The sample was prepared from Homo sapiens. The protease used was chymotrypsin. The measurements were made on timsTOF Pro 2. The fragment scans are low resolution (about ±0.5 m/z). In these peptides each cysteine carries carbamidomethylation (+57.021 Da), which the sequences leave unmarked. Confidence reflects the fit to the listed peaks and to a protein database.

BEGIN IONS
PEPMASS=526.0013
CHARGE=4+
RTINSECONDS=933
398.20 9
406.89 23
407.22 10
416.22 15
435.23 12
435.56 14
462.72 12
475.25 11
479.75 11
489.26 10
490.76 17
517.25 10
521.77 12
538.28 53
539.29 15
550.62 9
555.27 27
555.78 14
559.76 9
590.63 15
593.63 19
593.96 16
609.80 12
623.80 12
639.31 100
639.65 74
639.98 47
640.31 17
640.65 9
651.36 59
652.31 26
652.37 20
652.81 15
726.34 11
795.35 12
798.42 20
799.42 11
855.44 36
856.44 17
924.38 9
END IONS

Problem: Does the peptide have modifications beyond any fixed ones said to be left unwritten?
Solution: Negative.

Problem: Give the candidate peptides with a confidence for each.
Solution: GKHEERQDEHGFISREF - 99%

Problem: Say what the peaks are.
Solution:
y4	538.28
y5	651.36
y6	798.42
y7	855.44
y15+++	639.31
b8++	490.76
b9++	555.27
b10++	623.80
b4-NH3 or b11+++	435.23
parent-H2O++++	521.77
y4 isotope	539.29
y6 isotope	799.42
y7 isotope	856.44

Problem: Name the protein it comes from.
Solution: Alpha-crystallin B chain (CRYAB, P02511), residues 102 to 118.

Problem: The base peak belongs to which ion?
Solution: m/z 639.31 is labelled y15+++, which refers to the last 15 residues (HEERQDEHGFISREF), charge 3+.